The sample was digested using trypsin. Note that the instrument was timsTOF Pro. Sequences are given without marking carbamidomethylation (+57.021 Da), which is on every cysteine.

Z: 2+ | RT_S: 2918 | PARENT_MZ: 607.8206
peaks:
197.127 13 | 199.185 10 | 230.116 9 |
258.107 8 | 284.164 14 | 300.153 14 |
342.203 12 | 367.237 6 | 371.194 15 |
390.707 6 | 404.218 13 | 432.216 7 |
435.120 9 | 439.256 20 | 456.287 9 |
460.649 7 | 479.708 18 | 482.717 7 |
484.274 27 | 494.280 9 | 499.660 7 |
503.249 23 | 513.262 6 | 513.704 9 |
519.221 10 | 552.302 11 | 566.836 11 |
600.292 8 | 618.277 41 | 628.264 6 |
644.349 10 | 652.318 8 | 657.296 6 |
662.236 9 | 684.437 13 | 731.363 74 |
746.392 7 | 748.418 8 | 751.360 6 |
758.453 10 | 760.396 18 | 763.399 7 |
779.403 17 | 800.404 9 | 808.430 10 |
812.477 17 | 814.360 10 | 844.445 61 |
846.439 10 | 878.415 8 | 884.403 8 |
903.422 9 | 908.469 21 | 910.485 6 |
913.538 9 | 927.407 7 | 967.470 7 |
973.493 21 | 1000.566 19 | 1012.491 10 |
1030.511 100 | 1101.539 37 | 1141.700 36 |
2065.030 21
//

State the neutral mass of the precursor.
1213.627 Da, the result of (m/z minus 1.00728) times 2.

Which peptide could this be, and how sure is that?
1. LAGEILDAAEGR (99%)

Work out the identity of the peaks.
258.107 = internal AGE, 300.153 = internal GEI, 371.194 = b4, 432.216 = y4, 484.274 = b5, 503.249 = y5, 618.277 = y6, 731.363 = y7, 844.445 = y8, 973.493 = y9, 1012.491 = y10-18, 1030.511 = y10, 1101.539 = y11

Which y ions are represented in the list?
y4, y5, y6, y7, y8, y9, y10 and y11.